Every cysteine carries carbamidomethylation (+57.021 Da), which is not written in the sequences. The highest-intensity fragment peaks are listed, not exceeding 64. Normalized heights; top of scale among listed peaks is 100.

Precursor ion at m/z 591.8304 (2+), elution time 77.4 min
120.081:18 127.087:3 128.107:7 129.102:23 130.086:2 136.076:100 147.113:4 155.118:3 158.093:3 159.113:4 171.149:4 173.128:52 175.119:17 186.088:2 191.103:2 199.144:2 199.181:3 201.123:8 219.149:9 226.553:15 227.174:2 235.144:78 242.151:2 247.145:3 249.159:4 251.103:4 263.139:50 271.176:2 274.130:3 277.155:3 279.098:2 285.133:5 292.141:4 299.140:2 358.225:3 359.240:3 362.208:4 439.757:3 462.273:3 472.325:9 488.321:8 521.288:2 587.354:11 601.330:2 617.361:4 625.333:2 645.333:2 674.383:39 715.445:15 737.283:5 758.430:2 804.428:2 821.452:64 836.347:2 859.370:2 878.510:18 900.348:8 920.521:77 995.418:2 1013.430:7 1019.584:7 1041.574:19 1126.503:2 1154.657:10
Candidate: YVVFGESILR, near certain
Elemental formula: C56H87N13O15
Monoisotopic mass: 1181.6445 Da
Precursor mass error: +1.5 ppm
Intensity explained: 71%
Bond coverage: 7 of 9
Order taken from the database: S7-L9
Assigned peaks: 120.081 -> imm. F, 136.076 -> imm. Y, 158.093 -> y1-NH3, 171.149 -> int. VV-CO, 173.128 -> int. SI-CO, 175.119 -> y1, 199.144 -> int. VV, 199.181 -> int. IL-CO, 201.123 -> int. SI, 219.149 -> int. VF-CO, 227.174 -> int. IL, 235.144 -> a2, 247.145 -> int. VF, 263.139 -> b2, 271.176 -> y2-NH3, 362.208 -> b3, 488.321 -> y4, 617.361 -> y5, 674.383 -> y6, 804.428 -> y7-NH3, 821.452 -> y7, 920.521 -> y8, 1019.584 -> y9

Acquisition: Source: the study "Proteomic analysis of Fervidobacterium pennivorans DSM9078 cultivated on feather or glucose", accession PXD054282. Sample species: Fervidobacterium pennivorans DSM 9078. Sample details: strain: DSM 9078; genome: CP003260. Cleaved with trypsin. The instrument was Orbitrap Exploris 480.